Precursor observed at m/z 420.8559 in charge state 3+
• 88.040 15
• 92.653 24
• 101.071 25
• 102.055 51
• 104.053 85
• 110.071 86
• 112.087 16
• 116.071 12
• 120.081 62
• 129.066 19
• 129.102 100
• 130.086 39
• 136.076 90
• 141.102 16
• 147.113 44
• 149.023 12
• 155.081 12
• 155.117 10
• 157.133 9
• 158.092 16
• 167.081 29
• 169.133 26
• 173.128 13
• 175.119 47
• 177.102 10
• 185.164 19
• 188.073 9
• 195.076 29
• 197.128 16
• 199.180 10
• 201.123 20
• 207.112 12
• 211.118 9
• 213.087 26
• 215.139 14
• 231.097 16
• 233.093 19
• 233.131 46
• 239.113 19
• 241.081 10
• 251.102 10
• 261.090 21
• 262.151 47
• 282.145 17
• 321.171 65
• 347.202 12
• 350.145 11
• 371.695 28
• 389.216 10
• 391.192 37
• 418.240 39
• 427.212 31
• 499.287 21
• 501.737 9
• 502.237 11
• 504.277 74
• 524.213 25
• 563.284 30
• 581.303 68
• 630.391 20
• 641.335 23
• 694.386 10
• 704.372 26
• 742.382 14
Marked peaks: 110.071 (H immonium); 104.053 (M immonium); 504.277 (y4); 321.171 (y5++); 102.055 (a1); 262.151 (y2); 175.119 (y1); 391.192 (y3); 427.212 (y7-H2O++); 371.695 (y6++); 641.335 (y5); 112.087 (R-NH3 immonium); 158.092 (y1-NH3); 231.097 (a2); 742.382 (y6); 502.237 (y8++ iso1); 241.081 (b2-H2O); 501.737 (y8++)
First choice: EEMETHLESR [very strong, 99%]
Modified residues: none; Molecular formula: C50H81N15O21S; Calculated monoisotopic mass: 1259.5452 Da; Bonds covered: 7 of 9; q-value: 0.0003; Organism: Sparus aurata; Precursor neutral mass: 1259.546 Da; Stretches of unproven order: M3-E4

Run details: Sampled organism(s): Sparus aurata. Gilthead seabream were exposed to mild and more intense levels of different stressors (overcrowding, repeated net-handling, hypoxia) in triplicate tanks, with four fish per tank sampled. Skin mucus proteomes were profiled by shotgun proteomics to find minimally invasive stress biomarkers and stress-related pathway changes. Conditions of this sample: material: skin mucus; treatment: hypoxia. Proteins were subjected to digestion with trypsin. Acquisition was done on Q Exactive.